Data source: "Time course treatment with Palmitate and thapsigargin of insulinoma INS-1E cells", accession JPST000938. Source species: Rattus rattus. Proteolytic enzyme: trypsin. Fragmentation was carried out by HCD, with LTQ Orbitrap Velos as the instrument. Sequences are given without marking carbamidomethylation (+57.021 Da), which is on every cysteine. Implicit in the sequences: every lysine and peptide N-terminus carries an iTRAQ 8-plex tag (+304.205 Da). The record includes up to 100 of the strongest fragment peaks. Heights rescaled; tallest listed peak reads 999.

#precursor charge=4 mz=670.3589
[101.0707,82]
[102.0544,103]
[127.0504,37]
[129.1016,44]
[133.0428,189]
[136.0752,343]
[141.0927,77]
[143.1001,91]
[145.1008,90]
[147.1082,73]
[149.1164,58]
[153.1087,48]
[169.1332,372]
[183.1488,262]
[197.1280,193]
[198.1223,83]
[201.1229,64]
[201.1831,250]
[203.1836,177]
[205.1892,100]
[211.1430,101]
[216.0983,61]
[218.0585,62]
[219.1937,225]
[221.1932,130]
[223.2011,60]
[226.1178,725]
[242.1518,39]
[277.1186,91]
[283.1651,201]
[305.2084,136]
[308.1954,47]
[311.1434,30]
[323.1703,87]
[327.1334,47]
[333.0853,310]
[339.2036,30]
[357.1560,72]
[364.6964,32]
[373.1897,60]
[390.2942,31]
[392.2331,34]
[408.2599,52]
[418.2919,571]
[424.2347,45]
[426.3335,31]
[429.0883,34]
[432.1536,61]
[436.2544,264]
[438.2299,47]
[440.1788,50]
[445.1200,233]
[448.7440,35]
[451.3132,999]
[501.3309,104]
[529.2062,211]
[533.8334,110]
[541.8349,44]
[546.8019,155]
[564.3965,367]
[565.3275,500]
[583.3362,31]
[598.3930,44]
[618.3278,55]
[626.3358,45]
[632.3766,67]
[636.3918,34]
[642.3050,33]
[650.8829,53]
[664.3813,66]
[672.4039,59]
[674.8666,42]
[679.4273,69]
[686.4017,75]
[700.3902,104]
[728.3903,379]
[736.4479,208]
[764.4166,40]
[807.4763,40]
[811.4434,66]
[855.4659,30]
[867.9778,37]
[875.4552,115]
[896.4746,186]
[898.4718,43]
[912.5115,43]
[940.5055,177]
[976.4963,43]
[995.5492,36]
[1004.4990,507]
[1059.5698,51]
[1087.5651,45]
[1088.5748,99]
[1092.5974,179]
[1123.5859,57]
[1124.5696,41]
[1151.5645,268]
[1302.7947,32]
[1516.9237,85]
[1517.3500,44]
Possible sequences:
1. LM[+15.9949]YFEFPQPLPVCGDIK (secure, 99%)
PTMs: oxidation on M2; Molecular formula: C111[13C]14H192N26[15N]2O32S2; Monoisotopic mass: 2677.4109 Da; Error: -1.7 ppm; Matched intensity: 57%; Cleavages seen: 13 of 16; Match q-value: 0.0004; Precursor neutral mass: 2677.406 Da
Marked peaks:
- immonium Q, 101.0707
- immonium E, 102.0544
- immonium C(cam), 133.0428
- immonium Y, 136.0752
- tag ion, 305.2084
- int(PLP), 308.1954
- int(PQP), 323.1703
- int(CGD), 333.0853
- int(QPL), 339.2036
- int(PVC), 357.1560
- int(FPQ), 373.1897
- a1, 390.2942
- b1, 418.2919
- int(VCGD), 432.1536
- int(PQPL), 436.2544
- int(YFE), 440.1788
- y5^2, 448.7440
- y1, 451.3132
- b2-CH4SO, 501.3309
- int(PVCGD), 529.2062
- y7^2, 546.8019
- y2, 564.3965
- b2, 565.3275
- int(PQPLPV), 632.3766
- y3, 679.4273
- a3, 700.3902
- b3, 728.3903
- y4, 736.4479
- y11^2, 764.4166
- b4, 875.4552
- y5, 896.4746
- b5-CH4SO, 940.5055
- a5, 976.4963
- y6, 995.5492
- b5, 1004.4990
- b6-CH4SO, 1087.5651
- y7, 1092.5974
- a6, 1123.5859
- b6, 1151.5645